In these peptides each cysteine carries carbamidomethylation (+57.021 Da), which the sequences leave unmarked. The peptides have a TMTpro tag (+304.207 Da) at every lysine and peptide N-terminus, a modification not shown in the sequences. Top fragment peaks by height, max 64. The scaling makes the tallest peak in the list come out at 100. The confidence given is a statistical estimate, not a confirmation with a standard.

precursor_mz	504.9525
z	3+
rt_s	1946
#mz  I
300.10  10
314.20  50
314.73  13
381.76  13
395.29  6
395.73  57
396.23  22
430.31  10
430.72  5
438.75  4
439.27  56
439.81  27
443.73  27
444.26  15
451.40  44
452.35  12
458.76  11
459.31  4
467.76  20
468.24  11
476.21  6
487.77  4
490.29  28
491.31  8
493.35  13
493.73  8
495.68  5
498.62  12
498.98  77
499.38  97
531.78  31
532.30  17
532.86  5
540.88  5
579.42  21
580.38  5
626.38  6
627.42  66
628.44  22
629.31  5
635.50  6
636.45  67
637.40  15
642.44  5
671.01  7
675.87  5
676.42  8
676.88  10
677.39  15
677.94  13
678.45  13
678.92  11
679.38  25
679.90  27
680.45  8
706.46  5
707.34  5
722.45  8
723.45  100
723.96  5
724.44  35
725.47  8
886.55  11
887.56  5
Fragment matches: y1 +K (451.40) | y2 +Q (579.42) | y3 +G (636.45) | y4 +S (723.45) | y5 +Y (886.55) | y5^2 (443.73) | b2 +GQ (490.29) | b3 +H (627.42) | b3^2 (314.20) | b4^2 +Y (395.73) | b5^2 +S (439.27) | b6^2 +G (467.76) | b7^2 +Q (531.78) | y4-17 (706.46) | b5-18^2 (430.31) | b6-18^2 (458.76) | parent-18^3 (499.38) | y1 M+1 (452.35) | b2 M+1 (491.31) | y2 M+1 (580.38) | b3 M+1 (628.44) | y3 M+1 (637.40) | y5 M+1 (887.56)
Interpretation: GQHYSGQK
Confidence: confident
Modifications: only the fixed ones
Theoretical neutral mass: 1511.8342 Da
Share of listed intensity explained: 60%
Measured neutral mass: 1511.836 Da
Order not fixed by the main ion series: G1-Q2

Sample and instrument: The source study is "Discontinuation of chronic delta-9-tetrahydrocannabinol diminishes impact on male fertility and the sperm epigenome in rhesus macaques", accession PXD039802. This sample is of Macaca mulatta origin. Conditions of this sample: run type: fraction series; material: seminal fluid; mixed conditions: pre-THC, moderate THC, heavy THC and post-discontinuation samples plus pooled reference. Enzymatic digestion was performed using trypsin. Which instrument? Orbitrap Fusion. Fragment m/z values are accurate only to about 0.5.